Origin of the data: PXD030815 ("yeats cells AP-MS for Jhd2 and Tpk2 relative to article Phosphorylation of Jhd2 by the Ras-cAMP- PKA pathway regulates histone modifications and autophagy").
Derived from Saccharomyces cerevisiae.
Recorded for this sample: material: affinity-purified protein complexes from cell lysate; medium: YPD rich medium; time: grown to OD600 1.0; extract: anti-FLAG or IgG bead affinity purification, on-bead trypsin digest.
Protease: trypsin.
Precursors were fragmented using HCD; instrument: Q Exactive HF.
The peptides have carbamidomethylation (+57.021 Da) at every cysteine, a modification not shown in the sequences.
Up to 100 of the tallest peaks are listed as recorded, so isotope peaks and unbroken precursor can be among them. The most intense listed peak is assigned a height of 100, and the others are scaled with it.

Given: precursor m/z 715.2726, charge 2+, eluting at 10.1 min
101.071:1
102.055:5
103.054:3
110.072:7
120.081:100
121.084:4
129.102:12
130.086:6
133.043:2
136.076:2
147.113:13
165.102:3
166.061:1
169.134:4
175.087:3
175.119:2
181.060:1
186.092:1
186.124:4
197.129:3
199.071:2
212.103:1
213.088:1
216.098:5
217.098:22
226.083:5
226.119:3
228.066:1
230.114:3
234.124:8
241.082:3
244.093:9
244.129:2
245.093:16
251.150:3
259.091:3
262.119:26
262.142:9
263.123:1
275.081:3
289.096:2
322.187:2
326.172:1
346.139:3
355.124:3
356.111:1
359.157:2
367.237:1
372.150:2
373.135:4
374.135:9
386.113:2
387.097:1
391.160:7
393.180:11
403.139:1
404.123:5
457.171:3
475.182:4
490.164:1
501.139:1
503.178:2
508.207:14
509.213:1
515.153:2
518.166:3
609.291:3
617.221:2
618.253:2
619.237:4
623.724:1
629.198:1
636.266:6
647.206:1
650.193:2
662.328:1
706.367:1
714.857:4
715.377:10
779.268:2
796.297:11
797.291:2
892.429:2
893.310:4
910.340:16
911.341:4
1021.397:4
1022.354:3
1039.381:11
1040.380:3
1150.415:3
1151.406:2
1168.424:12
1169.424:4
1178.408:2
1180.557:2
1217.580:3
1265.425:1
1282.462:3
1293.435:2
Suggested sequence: FNEENCQDMDK
Probability correct: 0.99
Runners-up: none
Calculated monoisotopic mass: 1428.5286 Da | Precursor mass error: +1.4 ppm | Share of listed intensity explained: 70% | Cleavages seen: 10 of 10 | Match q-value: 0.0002 | Source protein: CCA tRNA nucleotidyltransferase, mitochondrial (CCA1, P21269) | Residues: 302-312 | Taxon: Saccharomyces cerevisiae | Precursor neutral mass: 1428.531 Da | Residues whose order the peaks leave open: none
Fragment assignments: {"147.113": "y1", "262.142": "y2", "393.180": "y3", "508.207": "y4", "636.266": "y5", "796.297": "y6", "910.340": "y7", "1039.381": "y8", "1282.462": "y10", "262.119": "b2", "391.160": "b3", "129.102": "y1-H2O", "130.086": "y1-NH3", "244.129": "y2-H2O", "618.253": "y5-H2O", "619.237": "y5-NH3", "779.268": "y6-NH3", "893.310": "y7-NH3", "1022.354": "y8-NH3", "245.093": "b2-NH3", "374.135": "b3-NH3", "503.178": "b4-NH3", "617.221": "b5-NH3", "1265.425": "b10-H2O", "234.124": "a2", "216.098": "int. NE-CO", "226.083": "int. NE-H2O", "241.082": "int. EE-H2O", "244.093": "int. NE", "259.091": "int. EE", "275.081": "int. NC", "289.096": "int. CQ", "355.124": "int. NEE-H2O", "373.135": "int. NEE", "386.113": "int. ENC-H2O", "403.139": "int. NCQ", "404.123": "int. ENC", "490.164": "int. QDMD", "518.166": "int. NCQD", "101.071": "immonium Q", "102.055": "immonium E", "120.081": "immonium F", "133.043": "immonium C(cam)", "121.084": "immonium F isotope", "263.123": "b2 isotope", "509.213": "y4 isotope", "911.341": "y7 isotope", "1040.380": "y8 isotope"}